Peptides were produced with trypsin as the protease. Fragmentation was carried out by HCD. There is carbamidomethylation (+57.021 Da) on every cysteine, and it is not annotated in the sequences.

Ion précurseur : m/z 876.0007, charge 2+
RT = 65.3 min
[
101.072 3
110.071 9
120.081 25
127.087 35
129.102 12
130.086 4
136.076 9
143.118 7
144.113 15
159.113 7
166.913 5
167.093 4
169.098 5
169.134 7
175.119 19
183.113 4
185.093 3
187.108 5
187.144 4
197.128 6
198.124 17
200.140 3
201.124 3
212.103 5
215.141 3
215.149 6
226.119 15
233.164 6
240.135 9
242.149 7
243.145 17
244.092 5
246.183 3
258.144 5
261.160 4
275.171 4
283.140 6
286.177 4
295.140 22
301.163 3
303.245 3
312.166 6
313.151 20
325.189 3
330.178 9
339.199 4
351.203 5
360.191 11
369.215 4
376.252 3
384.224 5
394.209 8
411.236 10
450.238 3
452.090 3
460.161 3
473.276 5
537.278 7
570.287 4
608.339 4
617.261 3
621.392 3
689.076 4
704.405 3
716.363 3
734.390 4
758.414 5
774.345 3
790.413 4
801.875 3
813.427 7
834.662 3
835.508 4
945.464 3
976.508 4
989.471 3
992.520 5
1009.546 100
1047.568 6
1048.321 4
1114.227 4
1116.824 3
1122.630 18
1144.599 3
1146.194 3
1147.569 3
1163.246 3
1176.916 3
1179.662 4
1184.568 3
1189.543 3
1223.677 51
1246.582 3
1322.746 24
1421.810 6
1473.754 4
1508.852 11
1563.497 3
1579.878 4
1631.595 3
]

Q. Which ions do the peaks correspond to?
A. 120.081: imm. F, 136.076: imm. Y, 144.113: a(1), 159.113: int. SV-CO, 169.098: int. SV-H2O, 169.134: int. PV-CO, 175.119: y(1), 183.113: int. VT-H2O, 187.108: int. SV, 187.144: int. TL-CO, 197.128: int. PV, 201.124: int. VT, 215.141: int. TL, 215.149: a(2), 226.119: b(2)-NH3, 240.135: int. ASV-H2O, 243.145: b(2), 258.144: int. ASV, 286.177: int. SVV, 312.166: b(3)-H2O, 313.151: b(3)-NH3, 330.178: b(3), 360.191: int. PVY, 411.236: b(4)-H2O, 473.276: int. LPVY, 537.278: y(4), 734.390: int. PVYLNF, 813.427: y(6), 992.520: y(8)-NH3, 1009.546: y(8), 1122.630: y(9), 1223.677: y(10), 1322.746: y(11), 1421.810: y(12), 1508.852: y(13), 1579.878: y(14)

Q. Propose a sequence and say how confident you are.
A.
#1 [Carbamyl]-KASVVTLPVYLNFTR | 85%
#2 K[Carbamyl]ASVVTLPVYLNFTR | 15%
The peaks do not settle the modification site.

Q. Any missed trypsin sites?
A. 1 left uncut: after K1.